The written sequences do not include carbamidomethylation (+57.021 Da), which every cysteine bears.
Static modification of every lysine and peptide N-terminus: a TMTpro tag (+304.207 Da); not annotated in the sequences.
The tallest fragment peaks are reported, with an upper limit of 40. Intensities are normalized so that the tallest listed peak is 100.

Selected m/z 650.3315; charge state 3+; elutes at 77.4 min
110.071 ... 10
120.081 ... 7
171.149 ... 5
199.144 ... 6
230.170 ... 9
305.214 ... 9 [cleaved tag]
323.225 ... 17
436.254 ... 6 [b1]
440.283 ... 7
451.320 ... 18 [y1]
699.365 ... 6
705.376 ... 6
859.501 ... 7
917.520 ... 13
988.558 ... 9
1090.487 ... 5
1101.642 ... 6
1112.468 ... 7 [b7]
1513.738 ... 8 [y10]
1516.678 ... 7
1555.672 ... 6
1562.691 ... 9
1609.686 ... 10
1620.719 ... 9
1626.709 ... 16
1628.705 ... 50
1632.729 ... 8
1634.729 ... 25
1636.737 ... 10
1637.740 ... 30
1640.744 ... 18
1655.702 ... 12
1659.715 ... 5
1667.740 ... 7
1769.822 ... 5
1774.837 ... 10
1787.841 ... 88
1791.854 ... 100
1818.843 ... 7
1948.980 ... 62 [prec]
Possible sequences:
#1 MYASMSDCLIK and a sodium ion in place of a proton (+21.982 Da), position not fixed by the fragments (confidence 35%)

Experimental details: In terms of species, the sample is from Rattus norvegicus. The sample: material: hippocampus; time: young adult (8 weeks old at start); tmt mix: ethanol gavage and water gavage rats; fraction: 10. Digestion was done with trypsin. The mass spectrometer was Q Exactive HF.